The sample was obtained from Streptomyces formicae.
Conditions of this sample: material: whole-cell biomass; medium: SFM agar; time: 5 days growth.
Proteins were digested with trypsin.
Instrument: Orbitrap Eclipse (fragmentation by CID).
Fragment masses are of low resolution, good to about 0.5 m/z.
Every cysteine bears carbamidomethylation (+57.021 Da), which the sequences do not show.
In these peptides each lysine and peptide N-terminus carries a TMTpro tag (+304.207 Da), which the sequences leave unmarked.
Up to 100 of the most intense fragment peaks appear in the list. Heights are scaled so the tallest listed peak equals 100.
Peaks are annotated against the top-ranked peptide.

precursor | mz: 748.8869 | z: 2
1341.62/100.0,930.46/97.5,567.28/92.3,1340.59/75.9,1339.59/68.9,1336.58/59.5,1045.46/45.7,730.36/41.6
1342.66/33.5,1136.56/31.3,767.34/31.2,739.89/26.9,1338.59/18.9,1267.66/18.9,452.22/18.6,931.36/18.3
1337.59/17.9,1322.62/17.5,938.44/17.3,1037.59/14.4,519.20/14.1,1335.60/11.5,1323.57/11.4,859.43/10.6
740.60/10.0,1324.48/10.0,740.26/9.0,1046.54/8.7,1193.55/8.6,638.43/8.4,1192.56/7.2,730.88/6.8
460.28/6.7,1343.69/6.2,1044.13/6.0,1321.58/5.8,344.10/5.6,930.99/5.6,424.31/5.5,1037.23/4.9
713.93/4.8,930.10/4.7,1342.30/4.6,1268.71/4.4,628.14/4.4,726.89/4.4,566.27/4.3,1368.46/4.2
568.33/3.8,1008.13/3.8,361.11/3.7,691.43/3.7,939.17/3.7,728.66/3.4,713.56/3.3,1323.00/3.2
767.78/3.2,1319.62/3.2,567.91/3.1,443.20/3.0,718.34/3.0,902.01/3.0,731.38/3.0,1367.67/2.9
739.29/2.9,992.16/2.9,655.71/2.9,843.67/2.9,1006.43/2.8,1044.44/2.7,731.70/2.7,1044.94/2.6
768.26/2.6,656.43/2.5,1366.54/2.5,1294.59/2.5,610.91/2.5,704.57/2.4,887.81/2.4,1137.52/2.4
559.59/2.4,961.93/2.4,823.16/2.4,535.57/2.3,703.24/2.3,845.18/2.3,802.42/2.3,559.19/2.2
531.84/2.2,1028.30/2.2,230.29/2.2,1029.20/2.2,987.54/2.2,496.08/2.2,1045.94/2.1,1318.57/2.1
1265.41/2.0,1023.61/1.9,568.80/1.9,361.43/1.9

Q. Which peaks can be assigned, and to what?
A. y(9) 930.46, b(2) 567.28, y(10) 1045.46, y(7) 730.36, b(8) 1136.56, b(4) 767.34, p-H2O 2+ 739.89, b(1) 452.22, b(10) 1322.62, b(6) 938.44, b(7) 1037.59, y(8) 859.43, p-NH3 2+ 740.60, b(9) 1193.55, b(3) 638.43, y(4) 460.28, y(3)-NH3 344.10, a(1) 424.31, y(3) 361.11, y(4)-NH3 443.20, a(4) 739.29, a(10) 1294.59, b(8) isotope 1137.52

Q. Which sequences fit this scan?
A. {"FDAEGNVVGER": "high"}